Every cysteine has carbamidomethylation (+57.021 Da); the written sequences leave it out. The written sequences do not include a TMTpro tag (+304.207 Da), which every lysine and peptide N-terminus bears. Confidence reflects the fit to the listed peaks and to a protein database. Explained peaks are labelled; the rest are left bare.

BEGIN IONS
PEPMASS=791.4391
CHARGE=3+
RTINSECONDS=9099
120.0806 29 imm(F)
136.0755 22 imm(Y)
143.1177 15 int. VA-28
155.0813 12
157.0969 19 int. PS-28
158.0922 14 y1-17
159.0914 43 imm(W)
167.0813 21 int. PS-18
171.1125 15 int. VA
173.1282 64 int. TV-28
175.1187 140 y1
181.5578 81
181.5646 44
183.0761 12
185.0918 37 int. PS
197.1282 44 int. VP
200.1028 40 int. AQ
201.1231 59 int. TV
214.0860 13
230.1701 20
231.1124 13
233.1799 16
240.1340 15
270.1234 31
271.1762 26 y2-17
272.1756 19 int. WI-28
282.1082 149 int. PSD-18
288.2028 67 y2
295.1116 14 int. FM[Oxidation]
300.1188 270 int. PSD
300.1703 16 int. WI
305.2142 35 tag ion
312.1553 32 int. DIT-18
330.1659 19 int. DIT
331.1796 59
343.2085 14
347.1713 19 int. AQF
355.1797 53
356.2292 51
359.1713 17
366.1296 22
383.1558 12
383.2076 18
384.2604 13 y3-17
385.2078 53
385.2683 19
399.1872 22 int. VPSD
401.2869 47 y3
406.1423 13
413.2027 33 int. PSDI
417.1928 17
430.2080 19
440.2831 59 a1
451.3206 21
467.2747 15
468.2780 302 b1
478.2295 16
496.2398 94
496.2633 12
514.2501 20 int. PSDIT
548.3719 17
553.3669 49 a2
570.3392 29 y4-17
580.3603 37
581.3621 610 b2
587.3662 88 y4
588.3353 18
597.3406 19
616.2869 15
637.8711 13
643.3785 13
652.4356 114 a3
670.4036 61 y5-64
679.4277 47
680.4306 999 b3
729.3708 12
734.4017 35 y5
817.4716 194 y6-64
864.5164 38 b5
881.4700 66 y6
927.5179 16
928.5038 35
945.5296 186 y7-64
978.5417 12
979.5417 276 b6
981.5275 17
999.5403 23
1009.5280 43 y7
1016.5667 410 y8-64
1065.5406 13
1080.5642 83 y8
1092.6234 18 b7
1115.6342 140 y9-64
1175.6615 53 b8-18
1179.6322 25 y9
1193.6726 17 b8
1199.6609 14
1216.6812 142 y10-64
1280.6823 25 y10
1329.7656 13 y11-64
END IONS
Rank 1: YLVPSDITVAQFM[Oxidation]WIIR
Certainty: 99%
Other candidates: none
Elemental formula: C106[13C]7H175N23[15N]2O28S
Mass error: +0.8 ppm
Cleavages seen: 15 of 16
Taxon: Homo sapiens
Neutral mass: 2371.295 Da
Order not fixed by the main ion series: P4-S5

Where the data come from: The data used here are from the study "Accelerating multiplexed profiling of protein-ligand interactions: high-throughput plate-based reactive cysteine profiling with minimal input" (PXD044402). The sample comes from Homo sapiens. The peptides result from digestion with trypsin. Acquisition details: instrument Orbitrap Eclipse, fragmentation HCD.